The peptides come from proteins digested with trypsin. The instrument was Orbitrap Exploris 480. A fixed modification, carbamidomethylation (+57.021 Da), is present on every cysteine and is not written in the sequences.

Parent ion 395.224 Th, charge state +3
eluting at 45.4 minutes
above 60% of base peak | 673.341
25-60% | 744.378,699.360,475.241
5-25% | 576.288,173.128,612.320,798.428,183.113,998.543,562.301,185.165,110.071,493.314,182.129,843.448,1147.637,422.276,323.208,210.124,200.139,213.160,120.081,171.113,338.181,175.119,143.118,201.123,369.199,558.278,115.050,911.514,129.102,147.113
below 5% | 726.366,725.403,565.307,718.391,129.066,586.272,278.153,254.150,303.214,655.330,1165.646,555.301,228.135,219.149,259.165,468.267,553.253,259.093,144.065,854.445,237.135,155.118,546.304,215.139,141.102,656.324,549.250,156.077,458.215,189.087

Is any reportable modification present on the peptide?
No.

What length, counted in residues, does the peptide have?
Number of residues: 10.

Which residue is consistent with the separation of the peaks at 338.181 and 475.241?
The observed gap, 137.060, agrees with the residue mass of histidine (H), 137.059.

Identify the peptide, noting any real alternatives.
1. QVIVAPTHYR: 0.99

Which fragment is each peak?
110.07 imm. H; 143.12 internal VA-CO; 171.11 internal VA; 175.12 y1; 185.17 internal VI-CO; 200.14 a2; 210.12 b2-H2O; 213.16 internal VI; 228.14 b2; 323.21 b3-H2O; 338.18 y2; 422.28 b4-H2O; 458.22 y3-NH3; 475.24 y3; 493.31 b5-H2O; 558.28 y4-H2O; 576.29 y4; 655.33 y5-H2O; 673.34 y5; 726.37 y6-H2O; 744.38 y6; 843.45 y7

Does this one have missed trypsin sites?
None were missed.